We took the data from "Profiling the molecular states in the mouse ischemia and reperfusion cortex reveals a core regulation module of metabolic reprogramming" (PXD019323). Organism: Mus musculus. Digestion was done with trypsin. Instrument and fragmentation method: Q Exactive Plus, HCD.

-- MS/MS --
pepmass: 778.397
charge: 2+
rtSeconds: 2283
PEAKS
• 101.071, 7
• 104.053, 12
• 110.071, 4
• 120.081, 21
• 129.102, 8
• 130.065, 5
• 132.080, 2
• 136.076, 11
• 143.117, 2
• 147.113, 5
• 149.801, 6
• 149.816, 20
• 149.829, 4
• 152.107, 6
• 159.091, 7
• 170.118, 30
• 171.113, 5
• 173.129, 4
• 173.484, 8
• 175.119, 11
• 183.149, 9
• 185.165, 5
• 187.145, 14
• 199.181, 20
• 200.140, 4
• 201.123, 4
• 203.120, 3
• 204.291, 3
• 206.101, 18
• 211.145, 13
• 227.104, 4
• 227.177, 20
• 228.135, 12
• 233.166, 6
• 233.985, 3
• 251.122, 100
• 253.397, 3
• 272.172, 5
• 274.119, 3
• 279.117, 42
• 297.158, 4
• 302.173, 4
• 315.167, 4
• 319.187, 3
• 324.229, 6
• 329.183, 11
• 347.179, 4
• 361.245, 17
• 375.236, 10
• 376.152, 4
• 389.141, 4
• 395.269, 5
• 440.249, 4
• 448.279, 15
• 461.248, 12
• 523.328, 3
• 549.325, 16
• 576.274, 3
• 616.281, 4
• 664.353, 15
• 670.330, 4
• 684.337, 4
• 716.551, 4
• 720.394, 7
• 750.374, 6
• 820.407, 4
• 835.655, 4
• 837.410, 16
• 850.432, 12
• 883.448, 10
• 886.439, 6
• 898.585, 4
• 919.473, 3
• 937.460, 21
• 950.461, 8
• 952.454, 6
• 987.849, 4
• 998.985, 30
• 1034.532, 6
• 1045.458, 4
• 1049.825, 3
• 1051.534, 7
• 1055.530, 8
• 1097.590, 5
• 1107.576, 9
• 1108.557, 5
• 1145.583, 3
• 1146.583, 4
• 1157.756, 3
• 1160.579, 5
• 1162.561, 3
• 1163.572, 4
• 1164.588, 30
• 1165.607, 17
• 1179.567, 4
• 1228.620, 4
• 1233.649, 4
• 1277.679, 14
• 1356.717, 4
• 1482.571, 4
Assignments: 147.113 is y1 +K, 361.245 is y2 +K[+86.0368], 448.279 is y3 +S, 549.325 is y4 +T, 664.353 is y5 +D, 850.432 is y6 +W, 937.460 is y7 +S, 1107.576 is y9 +GL, 1164.588 is y10 +G, 1277.679 is y11 +I, 279.117 is b2 +MF, 129.102 is y1-H2O, 1146.583 is y10-H2O, 251.122 is a2, 228.135 is internal IGG, 315.167 is internal GGLS, 104.053 is Imm-M, 120.081 is Imm-F, 159.091 is Imm-W
Candidate peptides:
1. MFIGGLSWDTSK[+86.0368]K	fairly high, 90%
Modifications: hydroxyisobutyrylation on K12 | Molecular formula: C71H110N16O21S | Theoretical neutral mass: 1554.7752 Da | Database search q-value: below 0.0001 | Protein match: Heterogeneous nuclear ribonucleoprotein D-like (Hnrnpdl, Q9Z130) | Position in protein: 31-43 | Taxon: Mus musculus | Residues whose order the peaks leave open: M1-F2, G5-L6